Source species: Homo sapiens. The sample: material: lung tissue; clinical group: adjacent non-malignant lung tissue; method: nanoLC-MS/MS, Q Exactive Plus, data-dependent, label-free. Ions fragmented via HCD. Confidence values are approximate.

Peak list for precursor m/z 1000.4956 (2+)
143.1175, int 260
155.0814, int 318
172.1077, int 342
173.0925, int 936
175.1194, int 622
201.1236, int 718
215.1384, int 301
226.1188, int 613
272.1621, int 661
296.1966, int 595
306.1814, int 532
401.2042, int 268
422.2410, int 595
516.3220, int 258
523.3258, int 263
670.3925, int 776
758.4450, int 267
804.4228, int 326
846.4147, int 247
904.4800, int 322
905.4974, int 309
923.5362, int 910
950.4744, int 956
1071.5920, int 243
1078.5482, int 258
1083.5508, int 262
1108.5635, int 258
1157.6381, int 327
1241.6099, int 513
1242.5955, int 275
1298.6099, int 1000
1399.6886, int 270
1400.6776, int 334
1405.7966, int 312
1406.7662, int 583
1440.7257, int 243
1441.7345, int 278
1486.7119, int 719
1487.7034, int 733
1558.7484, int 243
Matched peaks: 201.1236 is b2; 296.1966 is b3-H2O; 401.2042 is internal SLEA; 950.4744 is y9; 1078.5482 is y10; 1241.6099 is y11; 1298.6099 is y12; 1399.6886 is y13; 1486.7119 is y14; 1487.7034 is y14 iso1
Ranked matches: {"LSLEASTGYQGSSFVLGHF": 0.90}
Modified residues: none; Formula: C91H134N22O29; Theoretical neutral mass: 1998.9687 Da; Error: +4.0 ppm; Share of listed intensity explained: 33%